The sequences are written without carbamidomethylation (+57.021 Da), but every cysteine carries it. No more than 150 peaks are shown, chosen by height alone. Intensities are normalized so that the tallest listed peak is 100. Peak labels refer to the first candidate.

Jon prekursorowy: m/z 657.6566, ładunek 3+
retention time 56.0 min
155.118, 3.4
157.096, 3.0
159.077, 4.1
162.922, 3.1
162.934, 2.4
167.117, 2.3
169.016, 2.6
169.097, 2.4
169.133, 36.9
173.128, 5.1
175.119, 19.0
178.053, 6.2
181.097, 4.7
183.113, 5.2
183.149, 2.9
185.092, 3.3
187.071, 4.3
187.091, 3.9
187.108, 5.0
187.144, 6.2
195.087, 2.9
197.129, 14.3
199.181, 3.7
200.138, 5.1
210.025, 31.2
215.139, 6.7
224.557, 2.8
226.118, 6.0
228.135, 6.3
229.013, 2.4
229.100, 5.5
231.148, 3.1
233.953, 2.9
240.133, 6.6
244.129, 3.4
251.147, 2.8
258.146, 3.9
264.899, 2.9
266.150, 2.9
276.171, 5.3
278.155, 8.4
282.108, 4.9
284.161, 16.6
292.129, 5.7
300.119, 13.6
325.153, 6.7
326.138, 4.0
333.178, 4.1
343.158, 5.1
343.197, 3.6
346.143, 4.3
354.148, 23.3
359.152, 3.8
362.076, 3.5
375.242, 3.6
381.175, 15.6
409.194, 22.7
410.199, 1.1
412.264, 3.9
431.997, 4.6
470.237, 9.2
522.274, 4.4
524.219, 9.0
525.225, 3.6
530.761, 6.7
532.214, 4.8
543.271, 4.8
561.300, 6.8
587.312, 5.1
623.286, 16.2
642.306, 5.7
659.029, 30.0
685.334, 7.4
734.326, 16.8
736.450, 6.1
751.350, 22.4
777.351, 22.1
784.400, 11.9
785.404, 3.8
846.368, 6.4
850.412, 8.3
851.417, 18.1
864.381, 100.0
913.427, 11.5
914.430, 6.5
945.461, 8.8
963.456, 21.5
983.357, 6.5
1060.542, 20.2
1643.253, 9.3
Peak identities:
| m/z | ion |
|---|---|
| 278.155 | y2 +MK |
| 409.194 | y3 +M |
| 524.219 | y4 +D |
| 623.286 | y5 +V |
| 751.350 | y6 +Q |
| 850.412 | y7 +V |
| 187.071 | b2 +AD |
| 561.300 | b5 +FKV |
| 734.326 | y6-NH3 |
| 159.077 | a2 |
| 410.199 | y3 isotope |
| 525.225 | y4 isotope |
Proposed peptide: ADFKVDKDTTVQVDMMK
Match confidence: 99%
Mods: none
Formula: C84H139N21O29S2
Precursor mass error: -0.5 ppm
Cleavages seen: 8 of 16
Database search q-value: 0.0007
Order taken from the database: A1-D2, F3-V5, D6-T10, M16-K17

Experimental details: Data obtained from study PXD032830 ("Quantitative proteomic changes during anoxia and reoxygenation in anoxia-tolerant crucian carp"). Experimental condition: organism: Carassius carassius. Cleavage enzyme: trypsin. The experiment used Q Exactive as its mass spectrometer.